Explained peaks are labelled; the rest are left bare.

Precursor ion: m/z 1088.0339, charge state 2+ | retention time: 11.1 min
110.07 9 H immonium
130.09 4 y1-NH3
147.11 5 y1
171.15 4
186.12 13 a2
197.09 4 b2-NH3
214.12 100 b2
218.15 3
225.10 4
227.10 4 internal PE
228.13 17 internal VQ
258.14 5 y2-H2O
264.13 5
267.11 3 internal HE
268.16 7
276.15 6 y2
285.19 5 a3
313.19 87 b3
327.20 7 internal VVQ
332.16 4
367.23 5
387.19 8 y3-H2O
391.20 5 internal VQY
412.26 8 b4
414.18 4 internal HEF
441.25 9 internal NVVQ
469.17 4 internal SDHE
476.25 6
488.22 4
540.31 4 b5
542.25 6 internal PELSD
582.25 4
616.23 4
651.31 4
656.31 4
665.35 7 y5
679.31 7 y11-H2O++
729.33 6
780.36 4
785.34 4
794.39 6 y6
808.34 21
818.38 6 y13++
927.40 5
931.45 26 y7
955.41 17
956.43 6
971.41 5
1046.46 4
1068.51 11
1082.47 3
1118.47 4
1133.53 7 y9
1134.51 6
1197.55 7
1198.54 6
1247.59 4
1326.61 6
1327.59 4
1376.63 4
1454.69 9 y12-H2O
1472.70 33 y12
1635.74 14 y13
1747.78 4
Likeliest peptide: VNVVQYPELSDHEFIEEK, probability 99%
Mods: none | Chemical formula: C98H147N23O33 | Precursor error: +0.0 ppm | Backbone bonds with an ion: 11 of 17 | Neutral mass: 2174.053 Da | Residues whose order the peaks leave open: V1-N2, P7-L9, S10-D11, F14-E16

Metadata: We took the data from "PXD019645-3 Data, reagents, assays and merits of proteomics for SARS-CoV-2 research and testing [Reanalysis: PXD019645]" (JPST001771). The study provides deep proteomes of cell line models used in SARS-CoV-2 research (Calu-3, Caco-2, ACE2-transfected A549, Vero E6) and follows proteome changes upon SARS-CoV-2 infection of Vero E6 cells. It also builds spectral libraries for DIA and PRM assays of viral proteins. The sample: material: cells. The proteins underwent trypsin digestion. Spectrometer: Orbitrap Fusion Lumos.